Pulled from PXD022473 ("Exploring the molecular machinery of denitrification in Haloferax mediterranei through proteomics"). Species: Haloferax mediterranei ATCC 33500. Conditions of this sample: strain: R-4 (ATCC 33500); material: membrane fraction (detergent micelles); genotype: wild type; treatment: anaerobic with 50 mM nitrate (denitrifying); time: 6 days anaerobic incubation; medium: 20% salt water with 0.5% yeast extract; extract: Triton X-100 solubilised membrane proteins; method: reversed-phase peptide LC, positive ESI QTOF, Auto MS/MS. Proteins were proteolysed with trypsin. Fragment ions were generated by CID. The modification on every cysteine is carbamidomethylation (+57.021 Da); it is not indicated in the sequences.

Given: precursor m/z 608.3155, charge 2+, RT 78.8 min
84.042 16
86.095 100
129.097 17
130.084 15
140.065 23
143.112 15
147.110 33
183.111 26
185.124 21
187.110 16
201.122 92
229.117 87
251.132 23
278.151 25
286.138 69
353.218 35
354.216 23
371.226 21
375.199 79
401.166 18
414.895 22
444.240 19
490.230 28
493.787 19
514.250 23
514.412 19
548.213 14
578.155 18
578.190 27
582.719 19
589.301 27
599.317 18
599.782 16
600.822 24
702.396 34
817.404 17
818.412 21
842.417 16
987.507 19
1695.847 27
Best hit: LDGLDLVDPMK, very high, 99%
Formula: C53H90N12O18S
Monoisotopic mass: 1214.6217 Da
Intensity explained: 58%
Source protein: 4-aminobutyrate aminotransferase (gabT, I3R6J3)
Ion assignments: L/I immonium at 86.10; y1-17 at 130.08; y1 at 147.11; a2 at 201.12; b2 at 229.12; y2 at 278.15; b3 at 286.14; y3 at 375.20; internal DGLD at 401.17; y4 at 490.23; b5 at 514.25; y5 at 589.30; prec-18(2+) at 599.32; y6 at 702.40; y7 at 817.40; y9 at 987.51